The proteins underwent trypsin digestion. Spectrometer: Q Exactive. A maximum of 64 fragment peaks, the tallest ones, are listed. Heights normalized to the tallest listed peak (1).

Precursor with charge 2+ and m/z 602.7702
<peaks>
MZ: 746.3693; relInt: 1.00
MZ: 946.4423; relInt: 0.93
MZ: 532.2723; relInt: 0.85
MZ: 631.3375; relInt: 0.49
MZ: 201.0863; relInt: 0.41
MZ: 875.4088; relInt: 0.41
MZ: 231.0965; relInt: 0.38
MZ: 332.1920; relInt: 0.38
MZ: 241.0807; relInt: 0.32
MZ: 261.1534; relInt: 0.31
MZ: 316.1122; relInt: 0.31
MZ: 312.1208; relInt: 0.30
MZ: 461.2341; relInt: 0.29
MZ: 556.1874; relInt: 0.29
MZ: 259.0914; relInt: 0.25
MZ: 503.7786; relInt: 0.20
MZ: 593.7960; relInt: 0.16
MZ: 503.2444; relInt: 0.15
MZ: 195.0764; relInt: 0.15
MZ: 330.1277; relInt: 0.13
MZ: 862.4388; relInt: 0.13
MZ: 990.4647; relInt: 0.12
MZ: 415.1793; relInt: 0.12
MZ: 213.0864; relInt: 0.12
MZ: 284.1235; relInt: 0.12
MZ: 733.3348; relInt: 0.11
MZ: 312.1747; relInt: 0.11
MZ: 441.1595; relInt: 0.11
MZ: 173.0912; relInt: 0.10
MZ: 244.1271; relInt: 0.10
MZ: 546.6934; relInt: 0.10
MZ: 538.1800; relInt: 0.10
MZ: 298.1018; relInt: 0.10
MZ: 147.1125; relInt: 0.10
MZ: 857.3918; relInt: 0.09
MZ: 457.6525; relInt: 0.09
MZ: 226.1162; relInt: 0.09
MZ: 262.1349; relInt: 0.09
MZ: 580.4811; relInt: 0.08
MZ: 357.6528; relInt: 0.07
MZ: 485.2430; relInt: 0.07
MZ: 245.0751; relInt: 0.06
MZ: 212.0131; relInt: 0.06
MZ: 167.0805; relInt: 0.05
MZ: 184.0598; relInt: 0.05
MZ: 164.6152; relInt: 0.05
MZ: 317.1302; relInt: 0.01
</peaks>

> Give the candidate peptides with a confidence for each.
EEAEDVAEANK [99%]

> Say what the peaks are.
746.3693 [y7], 946.4423 [y9], 532.2723 [y5], 631.3375 [y6], 201.0863 [internal EA], 875.4088 [y8], 231.0965 [a2], 332.1920 [y3], 241.0807 [b2-H2O], 261.1534 [y2], 316.1122 [internal AED], 312.1208 [b3-H2O], 461.2341 [y4], 556.1874 [b5-H2O], 259.0914 [b2], 330.1277 [b3], 415.1793 [internal AEDV], 441.1595 [b4-H2O], 173.0912 [internal EA-CO], 244.1271 [y2-NH3], 298.1018 [internal AED-H2O], 147.1125 [y1], 857.3918 [y8-H2O], 245.0751 [internal ED]

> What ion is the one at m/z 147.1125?
m/z: 147.1125 | Ion: y1 | Description: the last residue (K), charge 1+